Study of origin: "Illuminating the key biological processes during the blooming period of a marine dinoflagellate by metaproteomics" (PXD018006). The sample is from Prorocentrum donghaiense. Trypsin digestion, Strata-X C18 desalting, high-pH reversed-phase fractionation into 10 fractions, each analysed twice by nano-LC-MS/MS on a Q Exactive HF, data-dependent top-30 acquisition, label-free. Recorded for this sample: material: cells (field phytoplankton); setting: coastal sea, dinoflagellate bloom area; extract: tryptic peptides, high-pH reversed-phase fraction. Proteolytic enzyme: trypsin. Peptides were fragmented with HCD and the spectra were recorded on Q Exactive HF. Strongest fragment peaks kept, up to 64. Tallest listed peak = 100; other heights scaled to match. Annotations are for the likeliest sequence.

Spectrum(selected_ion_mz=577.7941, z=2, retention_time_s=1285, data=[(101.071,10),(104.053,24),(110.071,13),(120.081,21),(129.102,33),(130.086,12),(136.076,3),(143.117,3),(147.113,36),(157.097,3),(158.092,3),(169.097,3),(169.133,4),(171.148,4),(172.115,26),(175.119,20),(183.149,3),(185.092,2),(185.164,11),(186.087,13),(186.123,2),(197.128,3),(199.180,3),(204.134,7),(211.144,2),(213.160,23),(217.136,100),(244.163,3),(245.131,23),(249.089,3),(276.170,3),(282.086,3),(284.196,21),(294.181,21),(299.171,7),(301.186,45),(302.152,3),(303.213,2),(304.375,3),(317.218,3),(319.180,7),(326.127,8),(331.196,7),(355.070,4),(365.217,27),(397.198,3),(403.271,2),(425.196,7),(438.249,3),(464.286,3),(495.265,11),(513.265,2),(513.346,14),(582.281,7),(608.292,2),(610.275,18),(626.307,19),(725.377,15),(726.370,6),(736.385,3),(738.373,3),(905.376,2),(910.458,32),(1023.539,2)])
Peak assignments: 101.071 Q immonium | 104.053 M immonium | 110.071 H immonium | 129.102 y1-H2O | 130.086 y1-NH3 | 147.113 y1 | 158.092 int. GQ-CO | 186.087 int. GQ | 186.123 y2-H2O | 204.134 y2 | 217.136 a2 | 245.131 b2 | 299.171 int. LGQ | 301.186 y3 | 302.152 b3 | 326.127 int. MGH | 425.196 int. VMGH | 438.249 y4 | 495.265 y5 | 626.307 y6 | 725.377 y7 | 910.458 y9 | 1023.539 y10
Leading candidate: MLGQVMGHPGK
P(correct): 0.99
Modified residues: none
Chemical formula: C49H83N15O13S2
Mass error: +0.0 ppm
Backbone bonds with an ion: 10 of 10
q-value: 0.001
Source protein: protein-synthesizing GTPase (PCOR1329_LOCUS14272, A0ABN9QS96)
Order not fixed by the main ion series: none